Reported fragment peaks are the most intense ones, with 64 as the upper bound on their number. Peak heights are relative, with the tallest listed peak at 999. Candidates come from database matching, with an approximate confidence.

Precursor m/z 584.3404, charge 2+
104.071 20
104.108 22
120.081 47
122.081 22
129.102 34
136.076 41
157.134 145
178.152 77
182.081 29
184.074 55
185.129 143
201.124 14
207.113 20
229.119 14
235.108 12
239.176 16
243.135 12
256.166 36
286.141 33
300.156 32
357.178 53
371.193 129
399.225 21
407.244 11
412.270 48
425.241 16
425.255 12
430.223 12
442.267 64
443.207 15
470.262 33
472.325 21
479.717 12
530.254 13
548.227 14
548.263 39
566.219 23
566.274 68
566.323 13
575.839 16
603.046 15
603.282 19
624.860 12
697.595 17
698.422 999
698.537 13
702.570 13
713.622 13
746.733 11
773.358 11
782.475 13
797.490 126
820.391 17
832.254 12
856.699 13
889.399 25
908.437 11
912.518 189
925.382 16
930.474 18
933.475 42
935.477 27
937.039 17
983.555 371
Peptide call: ALADVPELARL (99%)
Mods: none; Elemental formula: C52H90N14O16; Matched intensity: 68%; Bonds covered: 5 of 10; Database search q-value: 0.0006; Organism: Homo sapiens; Precursor neutral mass: 1166.666 Da
What each peak is: y4+ (472.325) | y6+ (698.422) | y7+ (797.490) | y8+ (912.518) | y9+ (983.555) | b2+ (185.129) | b3+ (256.166) | b4+ (371.193) | b5+ (470.262) | a2+ (157.134) | a5+ (442.267) | EL internal (243.135) | ADV internal (286.141) | LAD internal (300.156) | LADV internal (399.225)

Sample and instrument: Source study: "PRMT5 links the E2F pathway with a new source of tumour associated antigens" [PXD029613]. The specimen is from Homo sapiens. No protease digestion was performed before the peptides were measured. The instrument in this experiment was Orbitrap Fusion Lumos.